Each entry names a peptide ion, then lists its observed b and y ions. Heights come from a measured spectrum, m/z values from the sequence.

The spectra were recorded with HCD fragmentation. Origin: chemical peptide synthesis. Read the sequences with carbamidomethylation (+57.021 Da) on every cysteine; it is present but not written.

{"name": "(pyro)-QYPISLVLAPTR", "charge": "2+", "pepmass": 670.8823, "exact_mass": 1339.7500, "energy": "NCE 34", "mz": [175.119, 275.103, 276.167, 372.155, 373.219, 444.257, 485.239, 533.835, 557.341, 572.271, 656.409, 685.356, 769.493, 784.424, 856.525, 969.609, 1066.662], "intensity": [10, 1, 2, 55, 62, 82, 27, 5, 91, 18, 100, 6, 40, 6, 98, 14, 3], "assignment": ["y1", "b2", "y2", "b3", "y3", "y4", "b4", "y10++", "y5", "b5", "y6", "b6", "y7", "b7", "y8", "y9", "y10"]}

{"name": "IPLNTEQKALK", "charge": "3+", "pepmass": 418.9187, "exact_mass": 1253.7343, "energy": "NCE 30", "mz": [147.113, 211.144, 260.197, 324.228, 331.234, 409.243, 459.329, 462.761, 466.264, 522.806, 571.332, 716.430, 817.478, 931.521, 995.552, 1044.605], "intensity": [72, 70, 41, 3, 53, 5, 2, 3, 12, 8, 77, 3, 17, 100, 6, 23], "assignment": ["y1", "b2", "y2", "b3", "y3", "y7++", "y4", "b8++", "y8++", "y9++", "y10++", "y6", "y7", "y8", "b9", "y9"]}

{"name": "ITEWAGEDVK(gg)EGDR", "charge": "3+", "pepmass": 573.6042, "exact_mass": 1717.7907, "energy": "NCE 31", "mz": [175.119, 215.139, 290.146, 344.182, 347.167, 359.678, 409.212, 466.725, 476.210, 530.261, 531.247, 559.757, 595.276, 601.298, 688.315, 715.333, 718.348, 752.837, 787.362, 803.361, 817.416, 902.389, 932.443, 1001.457, 1061.486, 1118.507, 1189.544, 1375.624], "intensity": [24, 48, 6, 9, 47, 18, 16, 8, 84, 7, 9, 40, 54, 6, 75, 8, 100, 19, 2, 34, 33, 5, 61, 3, 23, 99, 75, 10], "assignment": ["y1", "b2", "y2", "b3", "y3", "y5++", "y6++", "y7++", "y4", "b4", "y8++", "y9++", "y10++", "b5", "y11++", "b12++", "y5", "y12++", "b7", "y13++", "y6", "b8", "y7", "b9", "y8", "y9", "y10", "y11"]}

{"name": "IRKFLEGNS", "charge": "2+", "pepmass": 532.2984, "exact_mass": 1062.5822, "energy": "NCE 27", "mz": [106.050, 220.093, 270.192, 277.114, 394.245, 398.287, 406.157, 422.756, 479.777, 519.241, 545.356, 658.440, 787.482, 794.404, 844.504, 958.547], "intensity": [13, 27, 20, 20, 20, 20, 20, 27, 93, 7, 20, 53, 100, 13, 60, 13], "assignment": ["y1", "y2", "b2", "y3", "b6++", "b3", "y4", "b7++", "b8++", "y5", "b4", "b5", "b6", "y7", "b7", "b8"]}

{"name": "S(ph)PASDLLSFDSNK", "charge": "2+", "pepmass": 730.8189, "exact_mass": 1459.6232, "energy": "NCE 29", "mz": [147.113, 261.156, 265.058, 336.096, 348.188, 423.128, 463.215, 538.154, 610.283, 647.320, 697.315, 810.399, 923.483, 1038.510, 1125.542, 1196.579, 1293.632], "intensity": [6, 4, 10, 17, 13, 2, 12, 3, 11, 18, 46, 34, 16, 24, 100, 12, 2], "assignment": ["y1", "y2", "b2", "b3", "y3", "b4", "y4", "b5", "y5", "y12++", "y6", "y7", "y8", "y9", "y10", "y11", "y12"]}

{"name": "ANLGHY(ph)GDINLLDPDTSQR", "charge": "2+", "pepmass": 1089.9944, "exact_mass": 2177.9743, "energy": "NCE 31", "mz": [175.119, 186.087, 491.257, 493.252, 703.337, 736.281, 818.364, 908.330, 912.402, 931.448, 940.912, 997.454, 1021.414, 1044.532, 1135.457, 1158.575, 1248.541, 1271.659, 1361.625, 1443.707, 1476.652, 1686.737], "intensity": [3, 2, 22, 8, 100, 9, 15, 13, 7, 8, 9, 4, 6, 7, 6, 9, 6, 5, 6, 5, 22, 2], "assignment": ["y1", "b2", "y4", "b5", "y6", "b6", "y7", "b8", "y15++", "y8", "y16++", "y17++", "b9", "y9", "b10", "y10", "b11", "y11", "b12", "y13", "b13", "y14"]}

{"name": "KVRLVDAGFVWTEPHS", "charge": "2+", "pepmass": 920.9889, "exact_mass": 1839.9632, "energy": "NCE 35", "mz": [228.171, 243.109, 340.162, 384.272, 469.204, 493.793, 497.356, 543.327, 570.252, 596.424, 636.367, 686.890, 711.451, 756.331, 782.488, 839.510, 868.468, 986.578, 1085.647, 1130.526, 1271.726, 1501.816], "intensity": [1, 57, 100, 6, 3, 13, 2, 7, 7, 4, 4, 4, 45, 7, 5, 5, 3, 16, 23, 2, 6, 17], "assignment": ["b2", "y2", "y3", "b3", "y4", "b9++", "b4", "b10++", "y5", "b5", "b11++", "b12++", "b6", "y6", "b7", "b8", "b15++", "b9", "b10", "y10", "b11", "b13"]}

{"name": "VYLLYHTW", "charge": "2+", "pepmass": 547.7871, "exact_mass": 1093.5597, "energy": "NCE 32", "mz": [205.097, 263.139, 306.145, 376.223, 443.204, 489.307, 606.267, 719.351, 832.435, 890.477, 995.499], "intensity": [12, 100, 12, 16, 58, 2, 30, 42, 75, 2, 21], "assignment": ["y1", "b2", "y2", "b3", "y3", "b4", "y4", "y5", "y6", "b7", "y7"]}

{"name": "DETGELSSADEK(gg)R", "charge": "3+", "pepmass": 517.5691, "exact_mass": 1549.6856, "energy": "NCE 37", "mz": [175.119, 245.077, 346.124, 417.257, 532.189, 546.299, 661.326, 732.363, 819.396, 906.428, 1019.512], "intensity": [46, 48, 4, 37, 7, 48, 62, 43, 72, 100, 29], "assignment": ["y1", "b2", "b3", "y2", "b5", "y3", "y4", "y5", "y6", "y7", "y8"]}

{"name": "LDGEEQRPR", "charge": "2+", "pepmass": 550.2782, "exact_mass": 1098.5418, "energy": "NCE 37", "mz": [175.119, 229.118, 272.172, 278.669, 286.140, 343.191, 436.223, 493.736, 556.331, 986.465], "intensity": [7, 8, 18, 21, 5, 10, 100, 8, 4, 3], "assignment": ["y1", "b2", "y2", "y4++", "b3", "y5++", "y7++", "y8++", "y4", "y8"]}